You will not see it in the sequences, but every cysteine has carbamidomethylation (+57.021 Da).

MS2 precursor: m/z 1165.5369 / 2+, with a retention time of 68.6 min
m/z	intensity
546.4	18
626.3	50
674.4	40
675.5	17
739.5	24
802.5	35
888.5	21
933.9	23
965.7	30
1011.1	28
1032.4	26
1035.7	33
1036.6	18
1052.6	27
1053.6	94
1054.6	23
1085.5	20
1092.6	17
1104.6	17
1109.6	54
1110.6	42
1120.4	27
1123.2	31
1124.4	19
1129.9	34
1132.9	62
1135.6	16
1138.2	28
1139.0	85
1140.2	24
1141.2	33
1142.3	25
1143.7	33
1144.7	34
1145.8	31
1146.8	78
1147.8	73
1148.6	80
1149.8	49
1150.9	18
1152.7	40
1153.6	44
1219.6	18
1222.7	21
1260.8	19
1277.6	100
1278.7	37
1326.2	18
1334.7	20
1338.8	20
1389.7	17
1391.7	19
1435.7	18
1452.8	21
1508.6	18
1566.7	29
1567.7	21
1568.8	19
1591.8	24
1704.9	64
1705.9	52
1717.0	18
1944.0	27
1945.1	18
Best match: RDDNICNFLEGGSLIGGSDYK
Estimated probability: 0.99
PTMs: only the fixed ones
Molecular formula: C98H152N28O36S
Calculated monoisotopic mass: 2329.0645 Da
Mass error: -2.2 ppm
Intensity explained: 35%
Cleavages seen: 12 of 20
Protein match: AP-3 complex subunit sigma-2 (Ap3s2, Q8BSZ2)
Protein positions: 42-62
Measured neutral mass: 2329.059 Da
Assignments: 626.3 y6, 739.5 y7, 888.5 b7, 1011.1 b19^2, 1035.7 b8, 1053.6 y11, 1054.6 y11 isotope, 1092.6 b20^2, 1148.6 b9, 1277.6 b10, 1278.7 b10 isotope, 1334.7 b11, 1391.7 b12, 1591.8 b14, 1704.9 b15, 1705.9 b15 isotope, 1717.0 y16, 1944.0 y18, 1945.1 y18 isotope

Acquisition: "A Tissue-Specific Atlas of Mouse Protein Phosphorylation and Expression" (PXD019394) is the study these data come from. The sample derives from Mus musculus. The sample: run type: fraction series; material: brain; extract: whole proteome, in-gel tryptic digest; fraction: 11. The sample was digested using trypsin. Recorded with CID fragmentation (instrument: LTQ Orbitrap). Fragments were measured at unit resolution, so match them within 0.5 m/z.